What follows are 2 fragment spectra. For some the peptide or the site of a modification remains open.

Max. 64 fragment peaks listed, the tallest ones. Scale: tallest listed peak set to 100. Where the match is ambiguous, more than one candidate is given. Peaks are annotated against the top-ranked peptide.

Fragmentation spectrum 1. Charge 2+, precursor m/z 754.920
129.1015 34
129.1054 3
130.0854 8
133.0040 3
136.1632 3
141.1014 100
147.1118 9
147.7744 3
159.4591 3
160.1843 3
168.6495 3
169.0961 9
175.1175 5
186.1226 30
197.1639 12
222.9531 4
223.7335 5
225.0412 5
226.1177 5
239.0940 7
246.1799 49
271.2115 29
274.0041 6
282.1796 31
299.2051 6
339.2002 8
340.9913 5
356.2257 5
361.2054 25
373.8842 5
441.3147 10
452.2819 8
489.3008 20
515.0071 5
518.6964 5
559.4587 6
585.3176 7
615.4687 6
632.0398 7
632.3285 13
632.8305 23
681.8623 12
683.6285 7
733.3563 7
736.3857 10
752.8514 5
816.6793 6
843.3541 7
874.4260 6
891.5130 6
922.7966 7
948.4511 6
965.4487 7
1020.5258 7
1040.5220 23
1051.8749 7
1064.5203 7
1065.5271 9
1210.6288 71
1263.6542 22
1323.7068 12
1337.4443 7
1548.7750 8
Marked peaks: y1 at 147.1118; y2 at 246.1799; y3 at 361.2054; y4 at 489.3008; y9 at 1040.5220; y11 at 1210.6288; y12 at 1323.7068; b2 at 299.2051; b3 at 356.2257; b9 at 1020.5258; b11 at 1263.6542; b11++ at 632.3285; b12++ at 681.8623; y1-H2O at 129.1015; y1-NH3 at 130.0854; b2-NH3 at 282.1796; b3-NH3 at 339.2002; b4-NH3 at 452.2819; a2 at 271.2115
Best match: K[Carbamidomethyl]IGLSFTTDKDVK, low, 55% / [Carbamidomethyl]-KIGLSFTTDKDVK, very low, 35%
Precursor neutral mass: 1507.825 Da

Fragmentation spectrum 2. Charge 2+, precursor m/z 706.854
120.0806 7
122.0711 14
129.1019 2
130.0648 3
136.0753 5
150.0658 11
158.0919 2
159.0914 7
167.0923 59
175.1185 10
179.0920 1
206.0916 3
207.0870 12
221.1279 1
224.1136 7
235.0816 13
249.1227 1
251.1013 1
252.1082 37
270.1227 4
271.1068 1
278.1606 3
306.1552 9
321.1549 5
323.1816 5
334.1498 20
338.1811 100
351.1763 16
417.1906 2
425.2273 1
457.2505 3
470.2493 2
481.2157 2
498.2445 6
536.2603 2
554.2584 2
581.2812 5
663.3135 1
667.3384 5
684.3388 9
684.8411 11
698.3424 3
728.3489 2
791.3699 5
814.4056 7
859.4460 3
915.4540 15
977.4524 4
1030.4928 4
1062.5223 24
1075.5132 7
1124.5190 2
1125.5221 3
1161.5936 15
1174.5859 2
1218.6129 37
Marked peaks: y1 at 175.1185; y2 at 338.1811; y4 at 554.2584; y5 at 667.3384; y6 at 814.4056; y7 at 915.4540; y8 at 1062.5223; y9 at 1161.5936; y10 at 1218.6129; b2 at 252.1082; b3 at 351.1763; b4 at 498.2445; b7 at 859.4460; b9 at 1075.5132; y1-NH3 at 158.0919; y2-NH3 at 321.1549; b5-H2O at 581.2812; b6-H2O at 728.3489; a1 at 167.0923; a2 at 224.1136; a3 at 323.1816; a4 at 470.2493; precursor-NH3++ at 698.3424; int. FT-CO at 221.1279; int. FT at 249.1227; Imm-F at 120.0806; Imm-Y at 136.0753
Best match: H[Carbamidomethyl]GVFTFLTDYR, moderate, 65% / [Carbamidomethyl]-HGVFTFLTDYR, very low, 20%
Precursor neutral mass: 1411.693 Da

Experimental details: The sample material stems from Saccharomyces cerevisiae. The sample: strain: BY4742 derivative; material: purified oligosaccharyltransferase complex; genotype: OST3 complex only (ost6 deletion, OST3 overexpression, OST4-1D4 tag); extract: tryptic peptides, EndoH deglycosylated. The proteins underwent trypsin digestion. MS2 spectra: HCD, acquired on Q Exactive.